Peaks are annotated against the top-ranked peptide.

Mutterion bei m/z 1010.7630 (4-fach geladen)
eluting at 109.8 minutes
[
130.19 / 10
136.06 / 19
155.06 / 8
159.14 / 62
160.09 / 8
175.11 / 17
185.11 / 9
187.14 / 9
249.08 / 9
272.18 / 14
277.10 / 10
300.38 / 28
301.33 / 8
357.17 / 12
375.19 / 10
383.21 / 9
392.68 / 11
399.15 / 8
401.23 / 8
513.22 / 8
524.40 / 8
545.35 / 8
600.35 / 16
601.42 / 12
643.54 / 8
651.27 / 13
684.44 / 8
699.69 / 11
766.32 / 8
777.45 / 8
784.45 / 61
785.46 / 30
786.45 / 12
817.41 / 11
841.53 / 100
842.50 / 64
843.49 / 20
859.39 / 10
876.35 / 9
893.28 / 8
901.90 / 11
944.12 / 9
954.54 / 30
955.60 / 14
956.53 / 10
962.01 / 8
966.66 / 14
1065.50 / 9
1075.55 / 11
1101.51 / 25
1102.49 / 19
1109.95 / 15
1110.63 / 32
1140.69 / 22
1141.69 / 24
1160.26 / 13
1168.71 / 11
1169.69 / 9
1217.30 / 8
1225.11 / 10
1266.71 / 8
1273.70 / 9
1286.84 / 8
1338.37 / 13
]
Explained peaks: 175.11 is y1 +R, 375.19 is y3 +SI, 600.35 is y5 +PQ, 784.45 is y7 +PS, 392.68 is y7^2+, 841.53 is y8 +G, 954.54 is y9 +I, 1140.69 is y10 +W, 401.23 is b5, 651.27 is b7 +IH, 513.22 is b11^2+, 643.54 is b13^2+ +FL, 901.90 is b18^2+, 1109.95 is b22^2+, 1273.70 is b25^2+ +VID, 357.17 is y3-18, 766.32 is y7-18, 1168.71 is y22-18^2+, 383.21 is b5-18, 1065.50 is b21-18^2+, 777.45 is a9, 136.06 is imm(Y), 159.14 is imm(W), 785.46 is y7 13C, 842.50 is y8 13C, 955.60 is y9 13C
Leading candidate: SGANAIHPGYGFLSENADFAQAVIDAGLIWIGPSPQSIR (0.90)
Modifications: none; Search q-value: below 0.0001; Protein match: Biotin-dependent acyl-coenzyme A carboxylase alpha3 subunit (accA3, I7G6G9); Protein positions: 80-118

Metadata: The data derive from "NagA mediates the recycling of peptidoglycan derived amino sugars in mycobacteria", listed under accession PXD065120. Sample species: Mycolicibacterium smegmatis. Conditions of this sample: material: whole cells; medium: Middlebrook 7H9; time: mid-exponential phase (OD600 0.8); genotype: wild type. Proteins were cut into peptides with trypsin. Spectra from Orbitrap Fusion. Fragment m/z values are accurate only to about 0.5.